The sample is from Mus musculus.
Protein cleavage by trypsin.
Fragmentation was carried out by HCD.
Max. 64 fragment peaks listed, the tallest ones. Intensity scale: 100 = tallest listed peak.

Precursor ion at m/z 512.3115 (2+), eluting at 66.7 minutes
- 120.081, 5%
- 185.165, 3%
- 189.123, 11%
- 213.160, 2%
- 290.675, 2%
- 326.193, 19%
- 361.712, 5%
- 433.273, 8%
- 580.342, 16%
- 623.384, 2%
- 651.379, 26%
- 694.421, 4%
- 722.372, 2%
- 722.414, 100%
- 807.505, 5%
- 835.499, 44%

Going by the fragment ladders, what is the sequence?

The precursor is at m/z 512.3115, its charge is 2+, and its neutral mass is 1022.608 Da.

b-ion ladder, read starting at the N-terminus, from a single proton (1.007):
b1 433.273: +432.266 = Q with the terminal +304.21
b2 580.342: +147.069 = F
b3 651.379: +71.037 = A
b4 722.414: +71.035 = A
b5 835.499: +113.085 = L/I
The gap from the last b ion to the whole peptide (MH+, less water) is 170.11, which corresponds to a mass that would fit A + V, or G + L/I

These singly charged ions give only part of the sequence: [TMTpro]-QFAAL[gap 170.11]. Any L could be I.

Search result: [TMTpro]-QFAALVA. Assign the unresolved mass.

170.11 = VA (calculated 170.106)
Peptide mass: 1022.609 Da (calculated).

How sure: almost certain, 98%
Peak identities: imm(F) = 120.081, internal LV-CO = 185.165, y2 = 189.123, internal LV = 213.160, b1 = 433.273, b2 = 580.342, a3 = 623.384, b3 = 651.379, a4 = 694.421, b4 = 722.414, a5 = 807.505, b5 = 835.499